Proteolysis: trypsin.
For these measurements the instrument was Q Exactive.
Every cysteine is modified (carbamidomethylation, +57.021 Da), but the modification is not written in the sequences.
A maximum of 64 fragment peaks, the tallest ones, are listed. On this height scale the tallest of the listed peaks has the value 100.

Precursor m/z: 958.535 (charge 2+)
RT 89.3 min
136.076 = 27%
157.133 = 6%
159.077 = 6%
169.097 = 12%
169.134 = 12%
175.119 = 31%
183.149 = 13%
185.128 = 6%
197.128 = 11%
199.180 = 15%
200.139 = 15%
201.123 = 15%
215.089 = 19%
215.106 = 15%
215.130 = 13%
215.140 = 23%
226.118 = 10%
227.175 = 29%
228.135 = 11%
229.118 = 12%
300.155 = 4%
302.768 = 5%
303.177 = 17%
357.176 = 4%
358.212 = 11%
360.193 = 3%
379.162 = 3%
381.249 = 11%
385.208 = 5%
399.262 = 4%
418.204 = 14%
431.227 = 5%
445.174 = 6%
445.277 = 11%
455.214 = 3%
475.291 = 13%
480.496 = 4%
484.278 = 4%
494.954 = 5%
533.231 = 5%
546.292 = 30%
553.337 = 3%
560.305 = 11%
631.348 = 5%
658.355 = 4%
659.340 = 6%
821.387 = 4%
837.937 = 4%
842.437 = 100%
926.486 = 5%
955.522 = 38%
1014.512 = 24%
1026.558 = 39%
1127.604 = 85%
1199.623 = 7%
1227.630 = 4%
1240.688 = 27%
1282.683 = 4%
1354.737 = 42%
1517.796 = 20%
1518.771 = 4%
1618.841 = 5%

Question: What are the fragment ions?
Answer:
- y1+ +R, 175.119
- y3+ +AG, 303.177
- y4+ +D, 418.204
- y5+ +D, 533.231
- y8+ +PVL, 842.437
- y9+ +L, 955.522
- y10+ +A, 1026.558
- y11+ +T, 1127.604
- y12+ +L, 1240.688
- y13+ +N, 1354.737
- y14+ +Y, 1517.796
- y15+ +T, 1618.841
- b2+ +LL, 227.175
- b4+ +AT, 399.262
- b4-H2O+, 381.249
- b6-H2O+, 658.355
- b6-NH3+, 659.340
- a2+, 199.180
- internal LA-CO, 157.133
- internal PV-CO, 169.134
- internal LA, 185.128
- internal PV, 197.128
- internal NL-CO, 200.139
- internal LD-CO, 201.123
- internal LT, 215.140
- internal NL, 228.135
- internal LD, 229.118
- internal TYN, 379.162
- immonium Y, 136.076

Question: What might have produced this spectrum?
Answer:
1. LLATYNLTALPVLDDAGR (0.90)

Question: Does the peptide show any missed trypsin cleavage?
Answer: No, none.

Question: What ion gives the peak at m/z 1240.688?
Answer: m/z 1240.688 is due to y12+, that is, the last 12 residues (LTALPVLDDAGR), charge 1+.

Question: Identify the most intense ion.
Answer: m/z 842.437 corresponds to y8+, i.e. the last 8 residues (PVLDDAGR), charge 1+.

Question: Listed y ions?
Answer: y1, y3, y4, y5, y8, y9, y10, y11, y12, y13, y14 and y15.